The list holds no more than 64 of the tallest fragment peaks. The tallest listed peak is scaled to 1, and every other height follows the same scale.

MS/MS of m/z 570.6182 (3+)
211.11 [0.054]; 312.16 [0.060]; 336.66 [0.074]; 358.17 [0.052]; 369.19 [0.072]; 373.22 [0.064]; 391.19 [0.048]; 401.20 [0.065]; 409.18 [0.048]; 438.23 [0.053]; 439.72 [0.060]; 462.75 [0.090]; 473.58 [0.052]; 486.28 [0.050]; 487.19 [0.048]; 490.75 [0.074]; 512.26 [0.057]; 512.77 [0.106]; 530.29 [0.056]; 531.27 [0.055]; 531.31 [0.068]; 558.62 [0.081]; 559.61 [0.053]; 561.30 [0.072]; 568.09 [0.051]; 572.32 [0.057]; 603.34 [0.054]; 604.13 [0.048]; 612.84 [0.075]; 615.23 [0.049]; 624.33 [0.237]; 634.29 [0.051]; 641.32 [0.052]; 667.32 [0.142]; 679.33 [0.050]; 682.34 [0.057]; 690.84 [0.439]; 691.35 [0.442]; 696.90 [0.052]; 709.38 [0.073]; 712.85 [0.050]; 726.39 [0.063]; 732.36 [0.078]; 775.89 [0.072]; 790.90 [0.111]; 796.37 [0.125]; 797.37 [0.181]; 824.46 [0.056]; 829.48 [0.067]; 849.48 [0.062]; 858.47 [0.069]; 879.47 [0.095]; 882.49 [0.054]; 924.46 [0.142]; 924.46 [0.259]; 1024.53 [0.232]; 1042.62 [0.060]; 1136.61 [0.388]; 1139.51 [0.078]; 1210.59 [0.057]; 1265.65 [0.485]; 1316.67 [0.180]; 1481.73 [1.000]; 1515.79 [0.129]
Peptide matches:
1. EVTDEIVKEFM[Oxidation]TPR (prob. 0.99)
Modified residues: oxidation on M11 | Calculated monoisotopic mass: 1708.8342 Da | Precursor mass error: -0.8 ppm | Taxon: Bos taurus | Order taken from the database: F10-M11, T12-R14
Peak identities: b2-H2O 211.11, b3-H2O 312.16, y3 373.22, y8^2 512.26, y10-H2O^2 624.33, y5 667.32, y11-NH3^2 682.34, y11^2 690.84, y11^2+i 691.35, y12-H2O^2 732.36, y13^2 790.90, y6 796.37, y7 924.46, y9 1136.61, y10 1265.65, y12 1481.73

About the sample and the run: The sample was taken from Bos taurus. Recorded for this sample: material: feces; setting: rewilded free-ranging herd, forest and coastal foraging; extract: microbial cell protein, in-gel tryptic digest. The enzyme used for digestion was trypsin. Acquired on timsTOF Pro.